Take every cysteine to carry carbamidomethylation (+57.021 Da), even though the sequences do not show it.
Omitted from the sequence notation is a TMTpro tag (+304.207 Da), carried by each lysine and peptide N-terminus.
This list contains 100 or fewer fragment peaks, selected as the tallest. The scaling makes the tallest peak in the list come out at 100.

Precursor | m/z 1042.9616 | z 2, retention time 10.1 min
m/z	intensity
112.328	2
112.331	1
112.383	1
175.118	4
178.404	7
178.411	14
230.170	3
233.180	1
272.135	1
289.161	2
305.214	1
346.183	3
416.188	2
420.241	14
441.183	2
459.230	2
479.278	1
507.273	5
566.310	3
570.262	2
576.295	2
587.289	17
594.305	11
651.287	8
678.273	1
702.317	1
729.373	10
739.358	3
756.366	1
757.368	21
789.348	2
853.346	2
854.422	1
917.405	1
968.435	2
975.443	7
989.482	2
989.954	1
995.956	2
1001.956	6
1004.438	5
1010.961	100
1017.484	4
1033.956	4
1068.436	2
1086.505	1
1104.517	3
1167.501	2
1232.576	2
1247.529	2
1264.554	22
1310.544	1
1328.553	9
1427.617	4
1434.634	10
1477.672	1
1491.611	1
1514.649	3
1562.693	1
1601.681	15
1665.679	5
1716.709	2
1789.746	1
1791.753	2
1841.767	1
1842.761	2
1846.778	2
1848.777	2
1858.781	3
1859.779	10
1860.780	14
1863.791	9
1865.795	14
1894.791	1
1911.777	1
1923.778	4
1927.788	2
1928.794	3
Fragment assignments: y1 +R at 175.118, y2 +N at 289.161, y5 +QSM[Oxidation] at 651.287, y7 +SD at 853.346, y9 +SQ at 1068.436, y11 +PY at 1328.553, y12 +Y at 1491.611, y14 +SS at 1665.679, b1 +D at 420.241, b2 +S at 507.273, b3 +S at 594.305, b4 +Y at 757.368, b5 +P at 854.422, b6 +Y at 1017.484, b7 +S at 1104.517, b8 +Q at 1232.576, b10 +SD at 1434.634, b11 +Q at 1562.693, y2-NH3 at 272.135, y4-CH4SO at 459.230, y5-CH4SO at 587.289, y6-CH4SO at 702.317, y7-CH4SO at 789.348, y8-CH4SO at 917.405, y9-CH4SO at 1004.438, y10-CH4SO at 1167.501, y11-CH4SO at 1264.554, y11-H2O at 1310.544, y12-CH4SO at 1427.617, y13-CH4SO at 1514.649, y14-CH4SO at 1601.681, b3-H2O at 576.295, b4-H2O at 739.358, b7-H2O at 1086.505, a2 at 479.278, a3 at 566.310, a4 at 729.373, precursor-CH4SO²⁺ at 1010.961, precursor-H2O²⁺ at 1033.956, PYSQSD internal at 678.273, whole tag at 305.214
Plausible peptides:
1. DSSYPYSQSDQSM[Oxidation]NR | 99%
Calculated mass: 2083.9078 Da | Explained intensity: 69% | Cleavages seen: 12 of 14 | Protein: BAG family molecular chaperone regulator 4 (BAG4, O95429) | Protein positions: 297-311 | Organism: Homo sapiens

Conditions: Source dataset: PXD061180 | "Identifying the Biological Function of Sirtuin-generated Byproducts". The sample originates from Homo sapiens. Sample details: strain: HCT116; material: cell lysate; extract: soluble fraction after 48-58 °C heat gradient; multiplexed treatments: water control, O-acetyl-ADP-ribose, ADP-ribose, nicotinamide, NAD, AMP (1 mM each). Cleavage enzyme: trypsin. Fragmentation by HCD; spectra measured on Orbitrap Fusion Lumos.